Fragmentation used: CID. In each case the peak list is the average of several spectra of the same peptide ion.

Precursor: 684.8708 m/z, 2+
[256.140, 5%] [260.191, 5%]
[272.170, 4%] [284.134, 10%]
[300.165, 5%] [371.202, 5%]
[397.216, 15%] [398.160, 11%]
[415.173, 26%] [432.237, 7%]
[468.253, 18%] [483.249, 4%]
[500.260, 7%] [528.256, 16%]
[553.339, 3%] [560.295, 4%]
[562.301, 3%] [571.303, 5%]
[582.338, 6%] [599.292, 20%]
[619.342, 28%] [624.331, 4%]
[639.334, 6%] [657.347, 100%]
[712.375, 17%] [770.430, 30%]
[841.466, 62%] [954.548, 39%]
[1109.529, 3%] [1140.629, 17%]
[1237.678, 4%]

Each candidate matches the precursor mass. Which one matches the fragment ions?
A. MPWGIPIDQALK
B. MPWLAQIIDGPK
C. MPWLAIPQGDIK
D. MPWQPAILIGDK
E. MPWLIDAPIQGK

C, that is, MPWLAIPQGDIK. The matched b and y ions number 7 for A, 9 for B, 15 for C, 6 for D and 7 for E.

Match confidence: 99%
Fragment matches: 256.140 is int(PW-CO), 260.191 is y2, 272.170 is int(WL-CO), 284.134 is int(PW), 300.165 is int(WL), 371.202 is int(WLA), 397.216 is int(PWL), 398.160 is int(PQGD), 415.173 is b3, 432.237 is y4, 468.253 is int(PWLA), 500.260 is a4, 528.256 is b4, 560.295 is y5, 562.301 is y10-NH3^2+, 571.303 is a5, 599.292 is b5, 619.342 is y11^2+, 639.334 is y6-H2O, 657.347 is y6, 712.375 is b6, 770.430 is y7, 841.466 is y8, 954.548 is y9, 1109.529 is b10, 1140.629 is y10, 1237.678 is y11